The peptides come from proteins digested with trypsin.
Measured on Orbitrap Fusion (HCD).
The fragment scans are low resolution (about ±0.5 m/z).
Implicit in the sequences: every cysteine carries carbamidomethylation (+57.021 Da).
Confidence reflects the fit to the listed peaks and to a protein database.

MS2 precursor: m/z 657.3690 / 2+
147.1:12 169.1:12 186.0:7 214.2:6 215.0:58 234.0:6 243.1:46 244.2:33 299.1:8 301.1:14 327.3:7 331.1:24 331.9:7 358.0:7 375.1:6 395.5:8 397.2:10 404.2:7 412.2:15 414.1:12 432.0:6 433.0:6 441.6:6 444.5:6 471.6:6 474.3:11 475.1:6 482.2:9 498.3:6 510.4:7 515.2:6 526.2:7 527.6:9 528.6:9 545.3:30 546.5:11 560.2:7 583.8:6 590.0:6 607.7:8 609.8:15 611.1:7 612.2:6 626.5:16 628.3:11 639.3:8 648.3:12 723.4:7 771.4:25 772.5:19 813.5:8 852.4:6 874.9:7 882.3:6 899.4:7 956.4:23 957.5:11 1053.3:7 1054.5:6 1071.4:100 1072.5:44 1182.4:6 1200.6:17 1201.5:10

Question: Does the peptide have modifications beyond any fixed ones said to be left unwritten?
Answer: Nope.

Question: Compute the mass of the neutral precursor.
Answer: 1312.723 Da, the result of (m/z minus 1.00728) times 2.

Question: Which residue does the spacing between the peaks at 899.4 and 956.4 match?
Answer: The residue matching the gap of 57.0 is glycine (G), residue mass 57.0.

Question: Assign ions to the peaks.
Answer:
y1	147.1
a2	215.0
b2	243.1
y3	331.1
b3	358.0
b4-H2O	397.2
a5	515.2
b5-NH3	526.2
y5	545.3
y5 isotope	546.5
a6	628.3
b6-NH3	639.3
parent-H2O^2	648.3
y7	771.4
b8-H2O	852.4
y8	899.4
y9	956.4
y9 isotope	957.5
y10	1071.4
y10 isotope	1072.5
y11-H2O	1182.4
y11	1200.6
y11 isotope	1201.5

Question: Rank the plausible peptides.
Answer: IEDGQIITISPK (near certain)

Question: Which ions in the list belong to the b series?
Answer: b2 and b3.

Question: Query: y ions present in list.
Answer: y1, y3, y5, y7, y8, y9, y10 and y11.